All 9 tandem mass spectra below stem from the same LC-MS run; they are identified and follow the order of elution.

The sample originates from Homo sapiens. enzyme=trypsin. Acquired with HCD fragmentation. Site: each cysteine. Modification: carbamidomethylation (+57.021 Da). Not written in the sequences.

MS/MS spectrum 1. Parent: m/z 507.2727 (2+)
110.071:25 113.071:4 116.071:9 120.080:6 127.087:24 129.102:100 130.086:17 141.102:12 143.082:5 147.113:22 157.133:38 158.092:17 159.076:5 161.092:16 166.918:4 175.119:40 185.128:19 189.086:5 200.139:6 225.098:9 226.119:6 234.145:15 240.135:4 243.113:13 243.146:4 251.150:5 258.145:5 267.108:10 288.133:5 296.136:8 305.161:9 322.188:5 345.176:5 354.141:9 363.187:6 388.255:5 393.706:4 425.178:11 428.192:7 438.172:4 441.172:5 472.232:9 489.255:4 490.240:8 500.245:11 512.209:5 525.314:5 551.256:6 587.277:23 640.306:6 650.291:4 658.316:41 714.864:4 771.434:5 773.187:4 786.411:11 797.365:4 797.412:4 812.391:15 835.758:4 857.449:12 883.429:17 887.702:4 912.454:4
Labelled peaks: y_1 +K at 147.11, y_2 +S at 234.15, y_3 +E at 363.19, y_4 +H at 500.25, y_5 +S at 587.28, y_6 +A at 658.32, y_7 +K at 786.41, y_7^2 at 393.71, y_8 +A at 857.45, y_1-NH3 at 130.09, y_3-H2O at 345.18, y_6-H2O at 640.31, a_1 at 129.10, a_2 at 200.14, int(AS) at 159.08, int(SH) at 225.10, int(HE) at 267.11, int(ASH) at 296.14, int(SHE) at 354.14, int(ASHE) at 425.18, int(SHES) at 441.17, immonium H at 110.07
Proposed sequence: (+43.01)-LAKASHESK
Chance of being right: 0.99

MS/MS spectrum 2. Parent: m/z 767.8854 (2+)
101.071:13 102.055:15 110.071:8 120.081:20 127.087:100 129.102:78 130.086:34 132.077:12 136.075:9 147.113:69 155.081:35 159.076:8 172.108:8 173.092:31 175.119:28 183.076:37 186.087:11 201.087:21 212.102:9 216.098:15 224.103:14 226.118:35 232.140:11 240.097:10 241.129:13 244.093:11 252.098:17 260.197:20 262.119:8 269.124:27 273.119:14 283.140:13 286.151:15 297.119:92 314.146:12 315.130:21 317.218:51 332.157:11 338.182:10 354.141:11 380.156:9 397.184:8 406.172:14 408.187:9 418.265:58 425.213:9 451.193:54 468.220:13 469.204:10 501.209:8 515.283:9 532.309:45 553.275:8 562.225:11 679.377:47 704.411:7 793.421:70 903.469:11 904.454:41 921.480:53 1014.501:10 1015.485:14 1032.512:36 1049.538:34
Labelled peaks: y_1 +K at 147.11, y_2 +I at 260.20, y_3 +G at 317.22, y_4 +T at 418.27, y_5 +N at 532.31, y_6 +F at 679.38, y_7 +N at 793.42, y_8 +Q at 921.48, y_9 +Q at 1049.54, b_2 +EA at 201.09, b_3 +N at 315.13, y_1-H2O at 129.10, y_1-NH3 at 130.09, y_5-NH3 at 515.28, y_8-H2O at 903.47, y_8-NH3 at 904.45, y_9-NH3 at 1032.51, b_2-H2O at 183.08, b_3-H2O at 297.12, b_4-H2O at 468.22, b_4-NH3 at 469.20, a_1 at 102.06, a_2 at 173.09, int(TG) at 159.08, int(AN) at 186.09, int(NT) at 216.10, int(NF) at 262.12, int(NTG) at 273.12, int(NK(+43.01)) at 286.15, immonium Q at 101.07, immonium F at 120.08
Proposed sequence: EANK(+43.01)QQNFNTGIK
Chance of being right: 0.95

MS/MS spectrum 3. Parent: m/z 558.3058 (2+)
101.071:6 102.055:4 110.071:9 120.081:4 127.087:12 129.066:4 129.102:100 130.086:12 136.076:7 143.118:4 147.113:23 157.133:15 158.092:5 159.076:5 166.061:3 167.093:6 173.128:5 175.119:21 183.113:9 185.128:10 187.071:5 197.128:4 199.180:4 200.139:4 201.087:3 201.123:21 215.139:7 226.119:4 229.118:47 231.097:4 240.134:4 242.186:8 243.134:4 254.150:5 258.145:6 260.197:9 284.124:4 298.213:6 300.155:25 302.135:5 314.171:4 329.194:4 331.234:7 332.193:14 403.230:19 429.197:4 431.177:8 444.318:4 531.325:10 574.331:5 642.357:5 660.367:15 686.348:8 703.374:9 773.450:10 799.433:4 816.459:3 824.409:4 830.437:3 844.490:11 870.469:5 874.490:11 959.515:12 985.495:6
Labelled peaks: y_1 +K at 147.11, y_3 +GQ at 332.19, y_4 +A at 403.23, y_5 +K at 531.33, y_6 +E at 660.37, y_7 +L at 773.45, y_8 +A at 844.49, y_9 +D at 959.52, y_1-NH3 at 130.09, y_2-NH3 at 258.15, y_6-H2O at 642.36, b_8-NH3 at 824.41, a_1 at 129.10, int(DAL) at 300.16, int(ALE) at 314.17, int(DALE) at 429.20, immonium Q at 101.07, immonium E at 102.06
Proposed sequence: (+43.01)-IDALEKAGQK
Chance of being right: 0.99

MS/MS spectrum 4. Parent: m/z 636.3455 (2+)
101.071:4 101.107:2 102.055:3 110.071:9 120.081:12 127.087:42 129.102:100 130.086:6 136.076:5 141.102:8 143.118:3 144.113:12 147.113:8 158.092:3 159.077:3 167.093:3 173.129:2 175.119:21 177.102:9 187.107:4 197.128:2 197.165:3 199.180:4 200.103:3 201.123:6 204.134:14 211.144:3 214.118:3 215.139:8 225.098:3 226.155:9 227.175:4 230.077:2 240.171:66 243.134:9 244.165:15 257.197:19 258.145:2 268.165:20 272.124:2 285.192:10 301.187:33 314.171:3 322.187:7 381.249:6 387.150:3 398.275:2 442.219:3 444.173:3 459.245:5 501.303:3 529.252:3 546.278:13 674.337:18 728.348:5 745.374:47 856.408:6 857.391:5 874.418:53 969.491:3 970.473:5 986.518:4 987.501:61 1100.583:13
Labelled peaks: y_1 +R at 175.12, y_2 +F at 322.19, y_3 +H at 459.25, y_4 +S at 546.28, y_5 +Q at 674.34, y_6 +A at 745.37, y_7 +E at 874.42, y_8 +L at 987.50, y_9 +L at 1100.58, b_2 +(+43.01)-KL at 285.19, b_3 +L at 398.28, y_1-NH3 at 158.09, y_3-NH3 at 442.22, y_4-NH3 at 529.25, y_6-NH3 at 728.35, y_7-H2O at 856.41, y_7-NH3 at 857.39, y_8-H2O at 969.49, y_8-NH3 at 970.47, b_2-NH3 at 268.17, b_3-NH3 at 381.25, a_1 at 144.11, a_2 at 257.20, int(LL-CO) at 199.18, int(AQ) at 200.10, int(LE-CO) at 215.14, int(SH) at 225.10, int(LL) at 227.18, int(LE) at 243.13, int(LEA) at 314.17, immonium Q at 101.07, immonium K at 101.11, immonium E at 102.06, immonium H at 110.07, immonium F at 120.08
Proposed sequence: (+43.01)-KLLEAQSHFR
Chance of being right: 0.99

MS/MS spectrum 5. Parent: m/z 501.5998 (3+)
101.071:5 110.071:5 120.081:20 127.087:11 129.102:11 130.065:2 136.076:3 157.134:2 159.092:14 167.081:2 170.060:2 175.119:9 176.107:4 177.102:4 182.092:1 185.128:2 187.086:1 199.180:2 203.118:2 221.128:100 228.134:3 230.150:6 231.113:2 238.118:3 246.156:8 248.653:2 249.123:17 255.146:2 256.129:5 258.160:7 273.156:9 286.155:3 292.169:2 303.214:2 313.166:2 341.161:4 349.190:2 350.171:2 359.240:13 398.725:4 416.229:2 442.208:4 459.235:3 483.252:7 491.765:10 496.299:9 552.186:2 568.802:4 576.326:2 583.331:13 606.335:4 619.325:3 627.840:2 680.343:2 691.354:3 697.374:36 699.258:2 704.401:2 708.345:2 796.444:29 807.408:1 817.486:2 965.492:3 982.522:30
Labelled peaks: y_1 +R at 175.12, y_2 +A at 246.16, y_3 +L at 359.24, y_4 +H at 496.30, y_4^2 at 248.65, y_5 +S at 583.33, y_5^2 at 292.17, y_6 +N at 697.37, y_6^2 at 349.19, y_7 +V at 796.44, y_7^2 at 398.73, y_8 +W at 982.52, y_8^2 at 491.77, y_10^2 +TK at 606.34, y_6-NH3 at 680.34, y_8-NH3 at 965.49, y_8-NH3^2 at 483.25, int(LA-CO) at 157.13, int(LA) at 185.13, int(FT-CO) at 221.13, int(TK) at 230.15, int(FT-H2O) at 231.11, int(FT) at 249.12, int(WV-CO) at 258.16, int(WV) at 286.16, int(TKW) at 416.23, immonium H at 110.07, immonium F at 120.08, immonium W at 159.09
Proposed sequence: (+43.01)-TFTKWVNSHLAR
Chance of being right: 0.85
Close rivals: TFTK(+43.01)WVNSHLAR (confidence 0.10)
Positional isomers that this scan does not fully resolve.

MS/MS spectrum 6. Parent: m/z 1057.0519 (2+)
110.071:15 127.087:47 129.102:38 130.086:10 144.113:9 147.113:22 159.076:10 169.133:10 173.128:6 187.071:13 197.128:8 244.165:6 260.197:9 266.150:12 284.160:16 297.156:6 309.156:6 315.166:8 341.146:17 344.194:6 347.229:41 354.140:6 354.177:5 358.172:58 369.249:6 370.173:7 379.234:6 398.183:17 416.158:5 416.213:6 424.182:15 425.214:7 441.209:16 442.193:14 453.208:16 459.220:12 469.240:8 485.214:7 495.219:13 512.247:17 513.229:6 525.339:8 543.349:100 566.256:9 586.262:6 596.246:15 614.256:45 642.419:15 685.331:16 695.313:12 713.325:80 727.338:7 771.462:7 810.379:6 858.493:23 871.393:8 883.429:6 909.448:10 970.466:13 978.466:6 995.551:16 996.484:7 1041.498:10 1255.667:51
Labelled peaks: y_1 +K at 147.11, y_2 +L at 260.20, y_3 +S at 347.23, y_5 +PV at 543.35, y_6 +V at 642.42, y_7 +E at 771.46, y_8 +S at 858.49, y_9 +H at 995.55, y_11 +PY at 1255.67, b_3 +(+43.01)-DAK at 358.17, b_4 +T at 459.22, y_1-H2O at 129.10, y_1-NH3 at 130.09, y_5-H2O at 525.34, b_3-NH3 at 341.15, b_4-H2O at 441.21, b_4-NH3 at 442.19, b_5-H2O at 512.25, b_5-NH3 at 513.23, b_8-H2O at 727.34, b_10-H2O^2 at 469.24, int(AS) at 159.08, int(VP-CO) at 169.13, int(VP) at 197.13, int(PVS-H2O) at 266.15, int(PVS) at 284.16, int(HSE) at 354.14, int(PYH) at 398.18, int(HSEV) at 453.21, int(PYHS) at 485.21, int(PYHSE) at 614.26, int(PYHSEV) at 713.33, immonium H at 110.07
Proposed sequence: (+43.01)-DAKTAASGIPYHSEVPVSLK
Chance of being right: 0.95

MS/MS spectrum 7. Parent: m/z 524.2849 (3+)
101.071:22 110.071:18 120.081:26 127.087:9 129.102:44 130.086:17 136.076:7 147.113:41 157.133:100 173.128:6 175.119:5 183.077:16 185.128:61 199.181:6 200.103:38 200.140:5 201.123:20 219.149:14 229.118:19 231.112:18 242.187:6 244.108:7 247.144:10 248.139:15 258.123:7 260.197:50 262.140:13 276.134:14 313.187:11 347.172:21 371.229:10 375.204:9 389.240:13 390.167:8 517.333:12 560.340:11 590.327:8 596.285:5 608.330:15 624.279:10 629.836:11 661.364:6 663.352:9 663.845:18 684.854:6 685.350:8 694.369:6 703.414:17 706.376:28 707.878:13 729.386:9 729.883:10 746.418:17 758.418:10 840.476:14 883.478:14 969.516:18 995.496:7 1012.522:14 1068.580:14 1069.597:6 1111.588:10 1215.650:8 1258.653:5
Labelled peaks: y_1 +K at 147.11, y_2 +L at 260.20, y_3 +E at 389.24, y_4 +K at 517.33, y_5 +W at 703.41, y_6 +H at 840.48, y_7 +E at 969.52, y_8 +V at 1068.58, y_9 +F at 1215.65, y_9^2 at 608.33, y_11^2 +AQ at 707.88, y_1-NH3 at 130.09, y_2-H2O at 242.19, y_3-H2O at 371.23, y_10-H2O^2 at 663.35, y_10-NH3^2 at 663.85, a_1 at 129.10, a_2 at 200.14, int(AQF) at 347.17, int(QFV) at 375.20, immonium Q at 101.07, immonium H at 110.07, immonium F at 120.08
Proposed sequence: (+43.01)-LAQFVEHWKELK
Chance of being right: 0.95

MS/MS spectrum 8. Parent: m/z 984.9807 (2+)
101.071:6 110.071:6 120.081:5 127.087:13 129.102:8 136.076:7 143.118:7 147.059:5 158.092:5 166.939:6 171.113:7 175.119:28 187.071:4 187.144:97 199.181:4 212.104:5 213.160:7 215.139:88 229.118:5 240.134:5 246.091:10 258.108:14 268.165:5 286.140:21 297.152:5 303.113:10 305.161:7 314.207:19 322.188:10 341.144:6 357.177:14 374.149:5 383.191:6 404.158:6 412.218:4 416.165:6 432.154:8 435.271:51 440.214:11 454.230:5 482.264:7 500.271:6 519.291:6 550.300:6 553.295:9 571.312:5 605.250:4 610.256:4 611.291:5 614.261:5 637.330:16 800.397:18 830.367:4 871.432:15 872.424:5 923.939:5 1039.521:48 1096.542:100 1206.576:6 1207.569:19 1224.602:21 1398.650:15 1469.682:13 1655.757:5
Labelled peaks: y_1 +R at 175.12, y_2 +F at 322.19, y_3 +L at 435.27, y_4 +D at 550.30, y_5 +S at 637.33, y_6 +Y at 800.40, y_7 +A at 871.43, y_9 +PA at 1039.52, y_10 +G at 1096.54, y_11 +Q at 1224.60, y_1-NH3 at 158.09, y_2-NH3 at 305.16, y_11-NH3 at 1207.57, b_2-H2O at 240.13, int(VA-CO) at 143.12, int(VA) at 171.11, int(AD) at 187.07, int(IV) at 213.16, int(DL) at 229.12, int(ADA) at 258.11, int(VAD) at 286.14, int(VADA) at 357.18, immonium Q at 101.07, immonium F at 120.08, immonium Y at 136.08
Proposed sequence: (+43.01)-TIVADAMQGPAAYSDLFR
Chance of being right: 0.99

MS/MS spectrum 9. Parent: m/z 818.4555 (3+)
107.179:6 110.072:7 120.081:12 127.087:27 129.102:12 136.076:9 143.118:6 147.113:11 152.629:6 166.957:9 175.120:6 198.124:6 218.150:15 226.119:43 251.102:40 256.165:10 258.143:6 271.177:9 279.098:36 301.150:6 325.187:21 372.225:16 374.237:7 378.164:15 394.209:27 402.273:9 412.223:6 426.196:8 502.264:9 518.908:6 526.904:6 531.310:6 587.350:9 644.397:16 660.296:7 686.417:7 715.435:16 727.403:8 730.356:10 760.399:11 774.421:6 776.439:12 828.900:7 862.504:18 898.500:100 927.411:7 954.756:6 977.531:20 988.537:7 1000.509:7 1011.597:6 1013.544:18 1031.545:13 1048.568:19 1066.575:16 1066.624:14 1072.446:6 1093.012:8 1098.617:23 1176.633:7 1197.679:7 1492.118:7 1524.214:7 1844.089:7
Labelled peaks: y_1 +K at 147.11, y_3 +NL at 374.24, y_5 +NV at 587.35, y_6 +V at 686.42, y_8 +PD at 898.50, y_9 +I at 1011.60, y_10 +S at 1098.62, y_11 +V at 1197.68, b_2 +(+43.01)-VK at 271.18, b_3 +T at 372.23, b_7 at 760.40, b_10 +ISA at 1031.55, y_1-H2O at 129.10, b_2-H2O^2 at 127.09, b_10-H2O at 1013.54, int(GIS) at 258.14, int(PQV) at 325.19, int(PQVS) at 412.22, int(PDVN) at 426.20, int(PSFGI) at 502.26, immonium F at 120.08
Proposed sequence: (+43.01)-VKTPSFGISAPQVSIPDVNVNLK
Chance of being right: 0.99